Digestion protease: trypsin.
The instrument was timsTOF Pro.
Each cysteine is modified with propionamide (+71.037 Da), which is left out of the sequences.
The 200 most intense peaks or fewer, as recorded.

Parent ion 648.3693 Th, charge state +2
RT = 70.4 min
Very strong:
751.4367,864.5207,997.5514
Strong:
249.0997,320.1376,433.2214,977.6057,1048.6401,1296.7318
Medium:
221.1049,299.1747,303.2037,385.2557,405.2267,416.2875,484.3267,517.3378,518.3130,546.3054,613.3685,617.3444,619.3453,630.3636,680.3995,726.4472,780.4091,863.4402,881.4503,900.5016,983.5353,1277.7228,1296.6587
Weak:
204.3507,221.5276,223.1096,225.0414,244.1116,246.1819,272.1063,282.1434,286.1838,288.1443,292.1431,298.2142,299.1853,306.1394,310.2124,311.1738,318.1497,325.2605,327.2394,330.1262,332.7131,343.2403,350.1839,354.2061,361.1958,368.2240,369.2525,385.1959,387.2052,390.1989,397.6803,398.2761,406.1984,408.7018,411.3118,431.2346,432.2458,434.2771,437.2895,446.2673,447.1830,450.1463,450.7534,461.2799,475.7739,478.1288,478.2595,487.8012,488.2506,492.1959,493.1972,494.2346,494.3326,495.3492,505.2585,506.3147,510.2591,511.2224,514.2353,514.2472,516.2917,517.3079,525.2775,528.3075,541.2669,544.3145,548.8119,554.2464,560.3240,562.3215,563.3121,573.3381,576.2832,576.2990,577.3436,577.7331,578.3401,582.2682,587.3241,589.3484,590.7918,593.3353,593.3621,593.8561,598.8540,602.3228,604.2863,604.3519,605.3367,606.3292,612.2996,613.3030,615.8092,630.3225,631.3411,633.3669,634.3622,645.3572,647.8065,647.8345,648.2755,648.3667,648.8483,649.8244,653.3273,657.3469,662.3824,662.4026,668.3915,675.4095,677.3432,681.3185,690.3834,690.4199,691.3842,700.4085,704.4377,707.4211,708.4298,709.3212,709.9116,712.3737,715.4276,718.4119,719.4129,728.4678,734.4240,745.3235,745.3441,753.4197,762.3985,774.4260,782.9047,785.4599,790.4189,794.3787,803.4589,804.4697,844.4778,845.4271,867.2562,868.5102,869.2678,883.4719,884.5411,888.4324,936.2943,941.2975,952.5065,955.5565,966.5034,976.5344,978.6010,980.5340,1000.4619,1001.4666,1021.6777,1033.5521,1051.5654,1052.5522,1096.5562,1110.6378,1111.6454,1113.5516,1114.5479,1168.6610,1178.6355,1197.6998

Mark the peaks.
b3-NH3 at 282.1434; b3 at 299.1747; y3-NH3 at 368.2240; y3 at 385.2557; y7^2 at 450.7534; y4 at 484.3267; y5 at 613.3685; parent^2 at 648.3667; y6 at 726.4472; b7-H2O at 794.3787; y7-NH3 at 883.4719; y7 at 900.5016; y8-NH3 at 980.5340; y8 at 997.5514; y9 at 1110.6378; y9 13C at 1111.6454

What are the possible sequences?
1. QGLPCLEVPLR 99%

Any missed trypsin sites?
There are none.